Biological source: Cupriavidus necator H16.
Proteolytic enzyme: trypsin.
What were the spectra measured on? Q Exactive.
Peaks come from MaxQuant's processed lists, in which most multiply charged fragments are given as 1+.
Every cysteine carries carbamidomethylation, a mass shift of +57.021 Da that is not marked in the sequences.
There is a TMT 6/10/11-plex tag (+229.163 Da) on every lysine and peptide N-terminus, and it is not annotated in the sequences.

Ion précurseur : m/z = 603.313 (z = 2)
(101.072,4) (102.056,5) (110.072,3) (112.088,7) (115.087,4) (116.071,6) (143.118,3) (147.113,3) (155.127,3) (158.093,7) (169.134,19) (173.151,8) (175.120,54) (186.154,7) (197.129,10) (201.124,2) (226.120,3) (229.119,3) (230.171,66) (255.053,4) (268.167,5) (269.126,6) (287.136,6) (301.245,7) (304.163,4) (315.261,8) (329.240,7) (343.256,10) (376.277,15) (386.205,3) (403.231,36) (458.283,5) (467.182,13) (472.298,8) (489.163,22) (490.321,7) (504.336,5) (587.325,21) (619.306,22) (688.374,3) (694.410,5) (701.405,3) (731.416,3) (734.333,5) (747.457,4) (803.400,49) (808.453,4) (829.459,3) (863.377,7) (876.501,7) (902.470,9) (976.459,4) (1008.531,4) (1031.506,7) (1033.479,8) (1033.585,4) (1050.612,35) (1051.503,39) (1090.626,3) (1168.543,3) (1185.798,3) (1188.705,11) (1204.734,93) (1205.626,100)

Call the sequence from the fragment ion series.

The neutral mass calculated from the precursor m/z 603.313 and charge 2+ is 1204.611 Da.

Series: y; read from: C-terminus; start: water plus a proton (19.018):
y1 175.120: +156.102 = R
y2 304.163: +129.043 = E
y3 403.231: +99.068 = V
y5 619.306: +216.075 = a gap (could be D + T, or E + S, in either order)
y6 734.333: +115.027 = D
y7 863.377: +129.044 = E
MH+ minus the last y ion: 342.24 = L/I with the terminal +229.16

b series (read from the N-terminus; start 1.007, a proton):
b1 343.256: +342.249 = L/I with the terminal +229.16
b2 472.298: +129.042 = E
b3 587.325: +115.027 = D
b4 688.374: +101.049 = T
b5 803.400: +115.026 = D
b6 902.470: +99.070 = V
b7 1031.506: +129.036 = E
From: last b ion; to: whole peptide (MH+ - H2O); difference: 156.10 = R

We match the spectrum to IEDTDVER, calculated mass 1204.614 Da. The steps do not tell L from I, so the letters chosen there are not shown by the ladders.

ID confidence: confident
Peak assignments:
175.120 → y1
304.163 → y2
403.231 → y3
619.306 → y5
734.333 → y6
863.377 → y7
343.256 → b1
472.298 → b2
587.325 → b3
688.374 → b4
803.400 → b5
902.470 → b6
1031.506 → b7
158.093 → y1-NH3
287.136 → y2-NH3
386.205 → y3-NH3
315.261 → a1
1205.626 → precursor
102.056 → E immonium
112.088 → R-NH3 immonium
230.171 → cleaved tag